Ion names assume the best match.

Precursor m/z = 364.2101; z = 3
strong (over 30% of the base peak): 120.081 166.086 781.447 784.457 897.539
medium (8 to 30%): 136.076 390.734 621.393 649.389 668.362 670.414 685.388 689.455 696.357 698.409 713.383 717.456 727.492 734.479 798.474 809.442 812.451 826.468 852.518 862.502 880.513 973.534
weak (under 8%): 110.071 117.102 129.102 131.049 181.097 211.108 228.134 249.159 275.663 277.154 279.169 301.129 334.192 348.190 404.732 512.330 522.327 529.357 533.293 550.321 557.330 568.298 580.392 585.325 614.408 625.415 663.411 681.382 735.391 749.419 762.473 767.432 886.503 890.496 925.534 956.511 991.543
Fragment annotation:
110.071,imm H
120.081,imm F
136.076,imm Y
166.086,y1
211.108,b2-NH3
228.134,b2
279.169,y2
512.330,b4
550.321,internal QKRH
585.325,internal KRHY
621.393,a5
649.389,b5
735.391,y5
784.457,a6
812.451,b6
897.539,a7
925.534,b7
991.543,y7
Putative peptide: VQKRHYLF
How sure: 99%
Modified residues: none; Calculated monoisotopic mass: 1089.6083 Da; Mass error: +0.1 ppm; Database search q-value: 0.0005; Source protein: ATP synthase peripheral stalk subunit b, mitochondrial (ATP5PB, P24539); Position in protein: 160-167; Species: Homo sapiens; Observed mass: 1089.608 Da

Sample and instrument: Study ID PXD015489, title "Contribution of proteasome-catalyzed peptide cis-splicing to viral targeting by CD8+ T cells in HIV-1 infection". Source species: Homo sapiens. Sample details: strain: C8166; material: T cell line cells; treatment: uninfected; extract: HLA class I-bound peptides (W6/32 immunoprecipitation). The peptides were analyzed without enzymatic digestion. The instrument was Orbitrap Fusion Lumos.